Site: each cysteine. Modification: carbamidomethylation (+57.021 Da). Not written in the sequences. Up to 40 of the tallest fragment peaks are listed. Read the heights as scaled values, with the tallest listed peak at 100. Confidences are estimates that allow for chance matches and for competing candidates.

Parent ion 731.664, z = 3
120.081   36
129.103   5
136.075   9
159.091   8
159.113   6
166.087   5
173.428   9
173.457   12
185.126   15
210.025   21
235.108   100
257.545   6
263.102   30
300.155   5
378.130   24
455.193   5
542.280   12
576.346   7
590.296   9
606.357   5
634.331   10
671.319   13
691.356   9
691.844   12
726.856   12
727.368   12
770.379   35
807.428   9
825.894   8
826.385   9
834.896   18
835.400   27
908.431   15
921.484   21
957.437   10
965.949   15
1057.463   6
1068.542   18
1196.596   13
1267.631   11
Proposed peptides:
- DFDFESANAQFNK(+8.01)EEIDR(+10.01) (0.99)
Monoisotopic mass: 2191.9777 Da
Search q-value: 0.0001
Protein's organism: Homo sapiens
Residues the ladder does not order: D1-F2, E15-I16
Annotation: 235.108 a2; 120.081 immonium F; 770.379 y13(2+); 263.102 b2; 835.400 y14(2+) M+1; 378.130 b3; 921.484 y7; 834.896 y14(2+); 1068.542 y8; 908.431 y15(2+); 185.126 y1; 965.949 y16(2+); 1196.596 y9; 671.319 y5; 726.856 y12(2+); 542.280 y4; 1267.631 y10; 634.331 y10(2+); 957.437 y16-NH3(2+); 807.428 y6; 590.296 y9-NH3(2+); 826.385 y14-NH3(2+); 691.356 y11(2+); 825.894 y14-H2O(2+); 300.155 y2

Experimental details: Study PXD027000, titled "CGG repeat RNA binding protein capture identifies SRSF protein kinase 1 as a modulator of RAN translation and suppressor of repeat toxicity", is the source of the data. Material from Homo sapiens was analysed. Sample details: strain: HEK293T; material: cells; extract: FLAG pull-down of PP7-tagged RNA. The protease here was trypsin. Instrument: Orbitrap Fusion (fragmentation by HCD).